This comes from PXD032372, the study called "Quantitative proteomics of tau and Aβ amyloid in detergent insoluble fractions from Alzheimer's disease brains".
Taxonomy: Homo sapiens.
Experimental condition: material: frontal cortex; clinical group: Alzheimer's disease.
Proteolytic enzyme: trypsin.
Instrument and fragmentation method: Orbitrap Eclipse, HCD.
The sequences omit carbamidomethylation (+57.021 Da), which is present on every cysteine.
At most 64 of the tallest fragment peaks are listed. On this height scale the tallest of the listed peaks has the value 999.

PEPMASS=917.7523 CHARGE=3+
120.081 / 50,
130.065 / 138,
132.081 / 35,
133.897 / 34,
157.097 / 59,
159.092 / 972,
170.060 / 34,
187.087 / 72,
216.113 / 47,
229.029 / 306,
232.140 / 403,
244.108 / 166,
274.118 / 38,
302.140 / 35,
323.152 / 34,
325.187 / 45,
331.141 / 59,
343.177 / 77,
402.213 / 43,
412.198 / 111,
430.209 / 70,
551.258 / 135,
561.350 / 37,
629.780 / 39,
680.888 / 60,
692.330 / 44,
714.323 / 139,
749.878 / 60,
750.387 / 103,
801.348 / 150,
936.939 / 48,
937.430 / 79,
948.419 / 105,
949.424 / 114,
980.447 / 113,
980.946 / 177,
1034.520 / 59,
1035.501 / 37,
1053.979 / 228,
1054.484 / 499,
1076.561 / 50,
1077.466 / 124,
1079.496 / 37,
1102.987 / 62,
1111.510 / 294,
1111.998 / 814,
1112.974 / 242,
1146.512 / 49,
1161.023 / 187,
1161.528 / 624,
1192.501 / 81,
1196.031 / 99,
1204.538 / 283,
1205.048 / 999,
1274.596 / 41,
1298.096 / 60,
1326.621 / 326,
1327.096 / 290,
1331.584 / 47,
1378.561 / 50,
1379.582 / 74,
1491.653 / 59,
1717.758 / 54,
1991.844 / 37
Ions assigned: y2 = 232.140; y5 = 551.258; y6 = 714.323; y7 = 801.348; y8 = 948.419; y9 = 1077.466; y10 = 1192.501; y12 = 1378.561; y13 = 1491.653; y15 = 1717.758; y16 2+ = 937.430; y17 2+ = 980.946; y18 2+ = 1054.484; y19 2+ = 1111.998; y20 2+ = 1161.528; y21 2+ = 1205.048; y22 2+ = 1298.096; y23 2+ = 1326.621; b2 = 157.097; b3 = 343.177; b4 = 430.209; b9 = 1034.520; y19-H2O 2+ = 1102.987; y21-H2O 2+ = 1196.031; b4-H2O = 412.198; a4 = 402.213; internal GW-CO = 216.113; internal GW = 244.108; internal WS = 274.118; internal GWS = 331.141; Imm-F = 120.081; Imm-W = 159.092; y8 isotope = 949.424
Assignment: VGWSVDFSRPQ(deam)LGEDEFSYGFDGR (prob. 0.95)
Calculated monoisotopic mass: 2750.2249 Da
Precursor mass error: +3.7 ppm
Matched intensity: 69%
Bonds covered: 18 of 23
Residues the ladder does not order: P10-Q11, G13-E14, G20-D22, G23-R24